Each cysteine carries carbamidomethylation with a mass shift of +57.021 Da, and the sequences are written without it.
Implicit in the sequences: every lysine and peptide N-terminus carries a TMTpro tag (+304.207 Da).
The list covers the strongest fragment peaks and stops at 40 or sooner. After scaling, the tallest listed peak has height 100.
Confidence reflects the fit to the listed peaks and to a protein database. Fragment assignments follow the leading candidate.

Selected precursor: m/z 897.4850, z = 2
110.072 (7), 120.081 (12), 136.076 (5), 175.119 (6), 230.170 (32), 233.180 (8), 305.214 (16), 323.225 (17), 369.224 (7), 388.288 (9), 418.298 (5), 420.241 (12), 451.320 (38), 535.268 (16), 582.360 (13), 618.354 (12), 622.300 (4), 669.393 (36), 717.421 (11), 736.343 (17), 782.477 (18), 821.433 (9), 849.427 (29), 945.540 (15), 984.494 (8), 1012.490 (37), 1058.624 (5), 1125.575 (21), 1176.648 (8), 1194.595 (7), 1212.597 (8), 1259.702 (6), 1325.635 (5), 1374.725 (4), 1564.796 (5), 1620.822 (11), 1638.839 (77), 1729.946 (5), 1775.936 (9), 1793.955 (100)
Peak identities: 451.32 y1; 582.36 y2; 669.39 y3; 782.48 y4; 945.54 y5; 1058.62 y6; 1259.70 y8; 1374.73 y9; 420.24 b1; 535.27 b2; 622.30 b3; 736.34 b4; 849.43 b5; 1012.49 b6; 1125.58 b7; 1212.60 b8; 1194.60 b8-H2O; 1325.64 b9-H2O; 821.43 a5; 984.49 a6; 1793.96 prec; 136.08 immonium Y; 305.21 whole tag
Peptide call: DDSNLYISMK
P(correct): 99%
Mods: only the fixed ones | Matched intensity: 64% | Cleavages seen: 9 of 9 | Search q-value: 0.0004 | Protein match: C-1-tetrahydrofolate synthase, cytoplasmic (LOC103050569, A0A9F2R0I5) | Protein positions: 47-56 | Measured neutral mass: 1792.955 Da

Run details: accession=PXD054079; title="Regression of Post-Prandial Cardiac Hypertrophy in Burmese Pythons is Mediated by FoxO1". Sampled organism(s): Python bivittatus. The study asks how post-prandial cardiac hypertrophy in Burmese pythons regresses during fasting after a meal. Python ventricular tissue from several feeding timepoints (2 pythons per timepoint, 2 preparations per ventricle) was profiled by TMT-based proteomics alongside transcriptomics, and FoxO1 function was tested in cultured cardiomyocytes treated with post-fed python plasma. Sample conditions: material: heart ventricle tissue; mixed: pooled feeding timepoints (TMT multiplex). Cleavage enzyme: trypsin. What were the spectra measured on? Q Exactive HF-X. Multiply charged fragments may be listed at their singly charged m/z, since the data were charge-deconvoluted.